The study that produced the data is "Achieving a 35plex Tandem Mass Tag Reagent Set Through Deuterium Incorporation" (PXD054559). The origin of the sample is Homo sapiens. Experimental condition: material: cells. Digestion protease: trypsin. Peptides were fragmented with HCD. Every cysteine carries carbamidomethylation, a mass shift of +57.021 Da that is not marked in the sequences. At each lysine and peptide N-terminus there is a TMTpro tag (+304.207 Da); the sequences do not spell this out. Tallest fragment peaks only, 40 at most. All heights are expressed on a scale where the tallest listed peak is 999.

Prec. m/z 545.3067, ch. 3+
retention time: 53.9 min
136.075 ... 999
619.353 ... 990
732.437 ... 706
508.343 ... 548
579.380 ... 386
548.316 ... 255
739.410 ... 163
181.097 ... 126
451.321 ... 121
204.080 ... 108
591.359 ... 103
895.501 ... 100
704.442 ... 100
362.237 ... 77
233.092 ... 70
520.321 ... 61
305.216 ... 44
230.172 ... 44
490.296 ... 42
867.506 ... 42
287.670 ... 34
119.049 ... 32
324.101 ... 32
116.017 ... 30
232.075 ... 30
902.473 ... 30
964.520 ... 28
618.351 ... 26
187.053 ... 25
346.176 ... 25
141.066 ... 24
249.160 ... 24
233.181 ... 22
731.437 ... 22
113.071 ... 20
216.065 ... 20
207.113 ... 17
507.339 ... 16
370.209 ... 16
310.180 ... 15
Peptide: GWALYCAGK 99%
Modified residues: only the fixed ones; Formula: C63[13C]14H118N14[15N]4O18S; Calculated monoisotopic mass: 1632.8943 Da; Precursor error: +2.4 ppm; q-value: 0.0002; From protein: Sepiapterin reductase (SPR, P35270); Residues: 166-174
Fragment matches:
451.32 → y1
508.34 → y2
579.38 → y3
739.41 → y4
370.21 → y4++
902.47 → y5
362.24 → b1
548.32 → b2
619.35 → b3
732.44 → b4
895.50 → b5
520.32 → a2
591.36 → a3
704.44 → a4
867.51 → a5
204.08 → int(CA-CO)
232.08 → int(CA)
324.10 → int(YC)
136.08 → immonium Y
305.22 → tag ion